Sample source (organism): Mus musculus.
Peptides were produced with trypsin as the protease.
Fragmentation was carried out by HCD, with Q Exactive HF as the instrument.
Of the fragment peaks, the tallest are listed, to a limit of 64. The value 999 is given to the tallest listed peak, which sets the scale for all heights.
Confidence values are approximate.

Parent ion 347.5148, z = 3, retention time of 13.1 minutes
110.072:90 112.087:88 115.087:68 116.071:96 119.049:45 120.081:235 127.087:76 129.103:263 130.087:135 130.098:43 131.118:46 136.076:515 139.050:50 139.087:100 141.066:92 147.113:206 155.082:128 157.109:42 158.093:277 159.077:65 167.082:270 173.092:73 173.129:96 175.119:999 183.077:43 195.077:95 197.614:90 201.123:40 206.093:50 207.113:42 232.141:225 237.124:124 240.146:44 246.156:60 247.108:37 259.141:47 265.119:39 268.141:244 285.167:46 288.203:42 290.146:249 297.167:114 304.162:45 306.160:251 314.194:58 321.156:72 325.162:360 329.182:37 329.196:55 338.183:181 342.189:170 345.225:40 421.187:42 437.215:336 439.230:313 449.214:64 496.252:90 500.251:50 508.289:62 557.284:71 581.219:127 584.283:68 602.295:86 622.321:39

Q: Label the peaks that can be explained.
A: y1 175.119; immonium Y 136.076; b3-NH3 325.162; y3 439.230; y1-NH3 158.093; b2-NH3 268.141; y2 338.183; b3 342.189; internal-GP 155.082; internal-YT-CO 237.124; immonium R-NH3 112.087; internal-GP-CO 127.087; y2-NH3 321.156; y4-H2O 584.283; a3 314.194; b2 285.167; y1-H2O 157.109; internal-YT 265.119; internal-YT-H2O 247.108

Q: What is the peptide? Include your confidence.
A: QRGPYTYR
Estimated probability: 0.99
Runners-up: -

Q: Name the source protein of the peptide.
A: Platelet glycoprotein 4 (Cd36, Q08857), residues 87 to 94.

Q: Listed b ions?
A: b2 and b3.